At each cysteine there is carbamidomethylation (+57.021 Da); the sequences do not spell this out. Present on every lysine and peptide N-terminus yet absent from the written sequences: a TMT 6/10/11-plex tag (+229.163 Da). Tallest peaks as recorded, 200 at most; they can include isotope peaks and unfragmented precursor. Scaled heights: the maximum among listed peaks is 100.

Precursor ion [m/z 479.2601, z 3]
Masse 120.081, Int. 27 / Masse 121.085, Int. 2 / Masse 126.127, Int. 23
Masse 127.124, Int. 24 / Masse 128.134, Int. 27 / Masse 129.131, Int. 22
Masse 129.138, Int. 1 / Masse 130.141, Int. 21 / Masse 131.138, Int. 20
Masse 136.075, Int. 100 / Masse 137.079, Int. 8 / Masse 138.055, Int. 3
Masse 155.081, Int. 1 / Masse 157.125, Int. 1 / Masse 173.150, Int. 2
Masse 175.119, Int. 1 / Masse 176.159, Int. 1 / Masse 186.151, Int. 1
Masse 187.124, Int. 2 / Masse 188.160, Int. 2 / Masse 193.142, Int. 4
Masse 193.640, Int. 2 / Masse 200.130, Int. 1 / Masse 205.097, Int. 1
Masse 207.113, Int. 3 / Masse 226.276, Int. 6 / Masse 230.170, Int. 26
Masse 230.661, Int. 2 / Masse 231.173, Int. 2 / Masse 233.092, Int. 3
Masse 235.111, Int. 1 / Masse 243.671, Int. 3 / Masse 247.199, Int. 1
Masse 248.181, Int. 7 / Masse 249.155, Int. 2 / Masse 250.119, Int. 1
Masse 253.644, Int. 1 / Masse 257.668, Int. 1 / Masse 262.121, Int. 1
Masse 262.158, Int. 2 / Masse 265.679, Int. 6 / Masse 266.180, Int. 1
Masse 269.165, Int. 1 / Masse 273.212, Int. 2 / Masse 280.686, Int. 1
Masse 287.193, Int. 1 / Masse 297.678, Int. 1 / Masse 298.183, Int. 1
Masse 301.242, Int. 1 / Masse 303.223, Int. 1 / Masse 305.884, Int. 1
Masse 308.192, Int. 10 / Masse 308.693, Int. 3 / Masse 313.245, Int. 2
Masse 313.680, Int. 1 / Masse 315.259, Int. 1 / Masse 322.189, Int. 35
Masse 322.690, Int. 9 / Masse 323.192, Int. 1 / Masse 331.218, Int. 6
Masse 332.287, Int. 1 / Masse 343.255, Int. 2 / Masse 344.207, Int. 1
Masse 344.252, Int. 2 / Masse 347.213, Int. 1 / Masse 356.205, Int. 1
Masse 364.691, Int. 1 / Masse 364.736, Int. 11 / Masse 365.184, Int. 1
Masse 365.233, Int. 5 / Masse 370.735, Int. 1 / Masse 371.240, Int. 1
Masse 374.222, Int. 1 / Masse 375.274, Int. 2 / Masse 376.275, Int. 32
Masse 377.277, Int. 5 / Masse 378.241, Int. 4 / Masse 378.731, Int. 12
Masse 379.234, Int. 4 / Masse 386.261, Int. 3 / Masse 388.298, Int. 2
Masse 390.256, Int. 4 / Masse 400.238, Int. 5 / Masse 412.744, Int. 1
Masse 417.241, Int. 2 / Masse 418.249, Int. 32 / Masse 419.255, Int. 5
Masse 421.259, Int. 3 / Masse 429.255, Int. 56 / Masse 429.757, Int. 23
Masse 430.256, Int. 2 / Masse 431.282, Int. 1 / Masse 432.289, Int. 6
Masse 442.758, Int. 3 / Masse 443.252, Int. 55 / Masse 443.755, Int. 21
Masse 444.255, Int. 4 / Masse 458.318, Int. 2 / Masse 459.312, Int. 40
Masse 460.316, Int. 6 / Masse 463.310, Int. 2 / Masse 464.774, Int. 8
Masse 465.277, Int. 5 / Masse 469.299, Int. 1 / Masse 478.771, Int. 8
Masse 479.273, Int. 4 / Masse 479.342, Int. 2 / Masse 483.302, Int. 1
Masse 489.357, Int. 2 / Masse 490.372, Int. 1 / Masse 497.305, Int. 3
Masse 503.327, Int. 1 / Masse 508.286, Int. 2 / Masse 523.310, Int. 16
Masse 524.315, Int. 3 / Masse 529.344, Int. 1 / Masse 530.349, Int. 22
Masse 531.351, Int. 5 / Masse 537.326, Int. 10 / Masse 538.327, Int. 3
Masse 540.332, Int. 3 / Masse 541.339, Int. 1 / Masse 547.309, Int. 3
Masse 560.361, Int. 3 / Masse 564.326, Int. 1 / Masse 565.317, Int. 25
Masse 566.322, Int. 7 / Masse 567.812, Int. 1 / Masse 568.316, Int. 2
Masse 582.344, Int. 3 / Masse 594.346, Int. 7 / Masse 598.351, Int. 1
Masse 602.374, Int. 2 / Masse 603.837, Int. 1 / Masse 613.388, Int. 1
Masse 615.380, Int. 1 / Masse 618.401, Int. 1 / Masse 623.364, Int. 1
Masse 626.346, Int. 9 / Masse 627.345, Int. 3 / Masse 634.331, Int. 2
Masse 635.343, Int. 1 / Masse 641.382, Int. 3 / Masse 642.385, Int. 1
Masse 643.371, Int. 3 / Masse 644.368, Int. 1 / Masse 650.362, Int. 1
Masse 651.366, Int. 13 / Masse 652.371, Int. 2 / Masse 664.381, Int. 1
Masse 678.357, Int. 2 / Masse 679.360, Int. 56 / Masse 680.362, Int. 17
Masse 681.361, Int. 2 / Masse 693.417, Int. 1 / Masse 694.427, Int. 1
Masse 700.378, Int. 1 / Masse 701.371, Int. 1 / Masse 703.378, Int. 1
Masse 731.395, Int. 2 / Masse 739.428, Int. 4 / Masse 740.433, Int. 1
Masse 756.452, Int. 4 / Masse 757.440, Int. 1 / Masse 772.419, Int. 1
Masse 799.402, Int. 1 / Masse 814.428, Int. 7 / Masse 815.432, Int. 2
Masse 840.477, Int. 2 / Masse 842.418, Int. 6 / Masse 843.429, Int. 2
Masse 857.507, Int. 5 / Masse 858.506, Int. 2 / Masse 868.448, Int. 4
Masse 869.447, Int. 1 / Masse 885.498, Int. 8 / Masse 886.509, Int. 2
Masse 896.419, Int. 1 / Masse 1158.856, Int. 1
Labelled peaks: [(376.275, "y1+"), (523.310, "y2+"), (262.158, "y2++"), (594.346, "y3+"), (297.678, "y3++"), (331.218, "b1+"), (418.249, "b2+"), (565.317, "b3+"), (679.360, "b4+"), (842.418, "b5+"), (459.312, "y2-CH4SO+"), (253.644, "y2-NH3++"), (530.349, "y3-CH4SO+"), (265.679, "y3-CH4SO++"), (693.417, "y4-CH4SO+"), (400.238, "b2-H2O+"), (547.309, "b3-H2O+"), (303.223, "a1+"), (390.256, "a2+"), (537.326, "a3+"), (651.366, "a4+"), (814.428, "a5+"), (120.081, "immonium F"), (136.075, "immonium Y"), (230.170, "cleaved tag"), (126.127, "reporter ion"), (127.124, "reporter ion"), (128.134, "reporter ion"), (129.131, "reporter ion"), (129.138, "reporter ion"), (130.141, "reporter ion"), (131.138, "reporter ion"), (121.085, "immonium F isotope"), (137.079, "immonium Y isotope"), (231.173, "cleaved tag isotope"), (266.180, "y3-CH4SO++ isotope"), (377.277, "y1+ isotope"), (419.255, "b2+ isotope"), (460.316, "y2-CH4SO+ isotope"), (524.315, "y2+ isotope"), (531.351, "y3-CH4SO+ isotope"), (538.327, "a3+ isotope"), (566.322, "b3+ isotope"), (652.371, "a4+ isotope"), (680.362, "b4+ isotope"), (681.361, "b4+ 2nd isotope"), (694.427, "y4-CH4SO+ isotope"), (815.432, "a5+ isotope"), (843.429, "b5+ isotope")]
Plausible peptides: {"TSFNYAM(+15.99)K": "99%"}
Share of listed intensity explained: 57%; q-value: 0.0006; Protein match: NAD(P)H dehydrogenase [quinone] 1 (NQO1, P15559); Taxon: Homo sapiens; Order not fixed by the main ion series: none

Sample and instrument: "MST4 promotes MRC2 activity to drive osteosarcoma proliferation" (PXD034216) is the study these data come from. Sampled organism(s): Homo sapiens. The protease used was trypsin. Precursors were fragmented using HCD; instrument: Orbitrap Fusion.